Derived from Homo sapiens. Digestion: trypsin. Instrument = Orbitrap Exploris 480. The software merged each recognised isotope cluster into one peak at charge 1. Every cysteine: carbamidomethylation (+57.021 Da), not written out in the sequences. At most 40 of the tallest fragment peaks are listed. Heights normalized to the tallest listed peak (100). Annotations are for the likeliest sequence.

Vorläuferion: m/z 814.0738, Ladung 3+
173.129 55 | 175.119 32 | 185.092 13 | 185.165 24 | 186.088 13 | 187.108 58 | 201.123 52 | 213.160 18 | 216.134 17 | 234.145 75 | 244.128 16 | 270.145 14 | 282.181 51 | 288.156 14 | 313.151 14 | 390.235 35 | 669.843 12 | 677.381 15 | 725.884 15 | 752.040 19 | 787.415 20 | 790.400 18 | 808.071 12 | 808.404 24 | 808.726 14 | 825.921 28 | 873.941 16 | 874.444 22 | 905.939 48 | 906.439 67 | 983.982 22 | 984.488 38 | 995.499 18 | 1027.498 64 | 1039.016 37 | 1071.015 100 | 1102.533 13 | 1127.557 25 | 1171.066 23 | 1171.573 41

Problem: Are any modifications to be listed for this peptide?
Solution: Yes, the peptide has formylation on K6 and oxidation on M14.

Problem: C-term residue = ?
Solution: It is lysine (K).

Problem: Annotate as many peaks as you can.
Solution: 173.129 [int(SL-CO)]; 187.108 [b2]; 201.123 [int(SL)]; 216.134 [y2-H2O]; 234.145 [y2]; 244.128 [int(SK[+27.9949])]; 270.145 [int(SLS-H2O)]; 282.181 [b3-H2O]; 288.156 [int(SLS)]; 390.235 [y4]; 677.381 [y7]; 725.884 [y13²⁺]; 752.040 [y20³⁺]; 790.400 [y14²⁺]; 808.071 [prec-H2O³⁺]; 808.404 [prec-NH3³⁺]; 825.921 [y15²⁺]; 873.941 [y16-CH4SO²⁺]; 874.444 [y16-CH4SO²⁺+i]; 905.939 [y16²⁺]; 906.439 [y16²⁺+i]; 983.982 [y17²⁺]; 984.488 [y17²⁺+i]; 995.499 [y18-CH4SO²⁺]; 1027.498 [y18²⁺]; 1039.016 [y19-CH4SO²⁺]; 1071.015 [y19²⁺]; 1127.557 [y20²⁺]; 1171.066 [y21²⁺]; 1171.573 [y21²⁺+i]

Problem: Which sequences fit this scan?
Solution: VSLSSK[+27.9949]CAEIDREM[+15.9949]ISSLGVSK
Confidence: 90%